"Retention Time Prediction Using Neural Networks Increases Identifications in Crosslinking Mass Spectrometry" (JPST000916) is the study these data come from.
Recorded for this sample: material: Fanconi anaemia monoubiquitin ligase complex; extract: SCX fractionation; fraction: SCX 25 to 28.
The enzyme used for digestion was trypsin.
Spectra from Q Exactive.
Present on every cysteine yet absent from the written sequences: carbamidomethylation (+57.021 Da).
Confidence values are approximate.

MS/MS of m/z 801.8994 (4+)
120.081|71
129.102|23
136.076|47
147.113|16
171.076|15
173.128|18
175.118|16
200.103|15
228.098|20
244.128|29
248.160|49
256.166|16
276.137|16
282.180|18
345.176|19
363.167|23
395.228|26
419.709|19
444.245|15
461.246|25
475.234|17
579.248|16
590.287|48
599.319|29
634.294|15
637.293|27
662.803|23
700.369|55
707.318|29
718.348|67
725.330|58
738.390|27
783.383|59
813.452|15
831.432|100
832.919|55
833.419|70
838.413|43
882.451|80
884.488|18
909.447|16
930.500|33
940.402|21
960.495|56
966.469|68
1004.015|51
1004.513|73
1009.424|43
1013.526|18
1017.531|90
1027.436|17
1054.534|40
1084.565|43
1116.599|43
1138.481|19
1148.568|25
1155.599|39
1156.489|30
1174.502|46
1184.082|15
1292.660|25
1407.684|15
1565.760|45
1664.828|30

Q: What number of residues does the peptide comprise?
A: The peptide is 31 residues long.

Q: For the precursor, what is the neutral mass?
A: Using (m/z − 1.00728) × 4, the mass is 3203.568 Da.

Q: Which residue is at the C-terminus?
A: Lysine [K].

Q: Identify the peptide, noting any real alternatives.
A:
#1 M(+15.99)KAQYSIAGMTSGVVVGTDHAAEAITGFFTK	99%

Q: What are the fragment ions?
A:
120.081,imm. F
129.102,y1-H2O
136.076,imm. Y
147.113,y1
200.103,int AQ
244.128,int SGV
248.160,y2
256.166,int GVV
276.137,b2
345.176,int TSGV
363.167,b6++
395.228,y3
419.709,b7++
475.234,b4
599.319,y5
634.294,b12-H2O++
662.803,b13-H2O++
700.369,y6
707.318,b6-H2O
725.330,b6
783.383,y15++
813.452,y7
832.919,y16++
833.419,y16++ isotope
838.413,b7
882.451,y17++
884.488,y8
909.447,b8
960.495,y19++
966.469,b9
1004.015,y20++
1004.513,y20++ isotope
1013.526,y9
1054.534,y21++
1084.565,y10
1148.568,y23++
1155.599,y11
1184.082,y24++
1292.660,y12
1407.684,y13
1565.760,y15
1664.828,y16

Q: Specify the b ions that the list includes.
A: b2, b4, b6, b7, b8 and b9.

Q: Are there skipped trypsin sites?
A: 1; cleavage was missed after K2.